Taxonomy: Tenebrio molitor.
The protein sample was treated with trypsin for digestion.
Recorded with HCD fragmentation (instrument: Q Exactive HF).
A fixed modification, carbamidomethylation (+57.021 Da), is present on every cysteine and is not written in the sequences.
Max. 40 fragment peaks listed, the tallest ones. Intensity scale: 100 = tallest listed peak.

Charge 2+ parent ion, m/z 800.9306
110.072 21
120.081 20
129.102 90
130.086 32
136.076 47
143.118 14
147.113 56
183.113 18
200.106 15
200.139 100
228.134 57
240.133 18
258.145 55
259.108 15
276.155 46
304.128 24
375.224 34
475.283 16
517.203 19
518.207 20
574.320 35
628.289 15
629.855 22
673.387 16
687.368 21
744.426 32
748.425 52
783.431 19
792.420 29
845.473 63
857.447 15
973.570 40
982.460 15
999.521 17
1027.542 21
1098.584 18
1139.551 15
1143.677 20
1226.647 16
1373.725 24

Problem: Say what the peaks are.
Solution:
129.102 y1-H2O
130.086 y1-NH3
147.113 y1
200.139 a2
228.134 b2
258.145 y2-H2O
276.155 y2
375.224 y3
574.320 y5
628.289 b6
629.855 y12(2+)
673.387 y6
687.368 y13(2+)
744.426 y7
792.420 prec-NH3(2+)
845.473 y8
857.447 b8
973.570 y9
1027.542 b10
1098.584 b11
1143.677 y11
1226.647 b12
1373.725 y13

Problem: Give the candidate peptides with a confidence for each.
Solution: NLDDGLKTAVAQVEK (99%)

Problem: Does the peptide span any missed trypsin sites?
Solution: n = 1; after K7.

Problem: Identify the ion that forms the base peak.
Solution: The m/z 200.139 peak is a2, meaning the first 2 residues (NL), charge 1+, minus CO.